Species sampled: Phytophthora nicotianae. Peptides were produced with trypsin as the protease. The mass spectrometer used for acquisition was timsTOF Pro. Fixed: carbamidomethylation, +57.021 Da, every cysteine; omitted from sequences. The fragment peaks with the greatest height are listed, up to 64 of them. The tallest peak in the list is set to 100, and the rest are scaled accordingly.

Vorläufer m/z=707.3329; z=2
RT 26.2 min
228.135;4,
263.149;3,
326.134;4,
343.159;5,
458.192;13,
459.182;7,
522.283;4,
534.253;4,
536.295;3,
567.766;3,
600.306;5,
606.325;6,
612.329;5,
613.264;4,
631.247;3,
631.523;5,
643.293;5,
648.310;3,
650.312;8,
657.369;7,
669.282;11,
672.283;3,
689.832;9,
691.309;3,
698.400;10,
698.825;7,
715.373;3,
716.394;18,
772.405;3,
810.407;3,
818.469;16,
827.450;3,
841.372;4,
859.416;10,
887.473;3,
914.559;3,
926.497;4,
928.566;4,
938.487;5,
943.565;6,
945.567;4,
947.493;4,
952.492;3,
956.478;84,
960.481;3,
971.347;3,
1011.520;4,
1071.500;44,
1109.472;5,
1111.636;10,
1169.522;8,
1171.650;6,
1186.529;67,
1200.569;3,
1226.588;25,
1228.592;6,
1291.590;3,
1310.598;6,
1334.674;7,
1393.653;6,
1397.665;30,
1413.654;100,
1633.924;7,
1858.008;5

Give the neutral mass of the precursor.
1412.651 Da. Working: subtract the proton mass 1.00728 from the m/z, then multiply by 2.

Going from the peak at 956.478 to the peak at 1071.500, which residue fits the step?
The spacing of 115.022 matches aspartate (D), whose residue mass is 115.027.

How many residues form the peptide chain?
The peptide has 12 residues.

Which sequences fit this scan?
* NLDDPSDTFVYK [confident]

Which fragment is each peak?
* 228.14 = b2
* 326.13 = b3-NH3
* 343.16 = b3
* 458.19 = b4
* 650.31 = y11 2+
* 657.37 = y5
* 698.83 = p-NH3 2+
* 859.42 = y7
* 956.48 = y8
* 1071.50 = y9
* 1169.52 = y10-NH3
* 1186.53 = y10
* 1413.65 = p